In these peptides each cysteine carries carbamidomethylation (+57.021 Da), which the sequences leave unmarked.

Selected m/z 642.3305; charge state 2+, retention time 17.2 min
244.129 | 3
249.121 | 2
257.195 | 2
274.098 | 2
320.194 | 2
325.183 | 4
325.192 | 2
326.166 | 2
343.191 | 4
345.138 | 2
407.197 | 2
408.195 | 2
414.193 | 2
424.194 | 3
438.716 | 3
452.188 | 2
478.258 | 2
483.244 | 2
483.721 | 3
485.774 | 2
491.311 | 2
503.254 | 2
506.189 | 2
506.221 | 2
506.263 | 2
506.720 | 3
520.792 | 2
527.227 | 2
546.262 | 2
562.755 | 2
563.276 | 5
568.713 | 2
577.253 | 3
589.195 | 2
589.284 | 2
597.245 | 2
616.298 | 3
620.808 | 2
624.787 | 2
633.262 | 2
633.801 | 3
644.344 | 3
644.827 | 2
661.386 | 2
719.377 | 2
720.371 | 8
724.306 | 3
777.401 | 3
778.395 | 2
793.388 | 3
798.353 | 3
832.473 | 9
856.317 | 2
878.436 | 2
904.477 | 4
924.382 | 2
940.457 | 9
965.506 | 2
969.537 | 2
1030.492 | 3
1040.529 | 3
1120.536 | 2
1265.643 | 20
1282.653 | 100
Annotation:
- a4, 424.194
- b8-18(2+), 438.716
- b4, 452.188
- b9(2+), 483.244
- y10(2+), 520.792
- b7, 793.388
- y8, 832.473
- y9, 969.537
- b11-17, 1120.536
Putative IDs:
* ENAHIEVTATAK - 0.75
Observed mass: 1282.646 Da

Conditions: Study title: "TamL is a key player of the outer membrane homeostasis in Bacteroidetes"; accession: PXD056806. The origin of the sample is Flavobacterium johnsoniae. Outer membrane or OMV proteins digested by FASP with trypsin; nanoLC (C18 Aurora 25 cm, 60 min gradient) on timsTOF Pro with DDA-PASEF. The protease here was trypsin. Instrument: timsTOF Pro.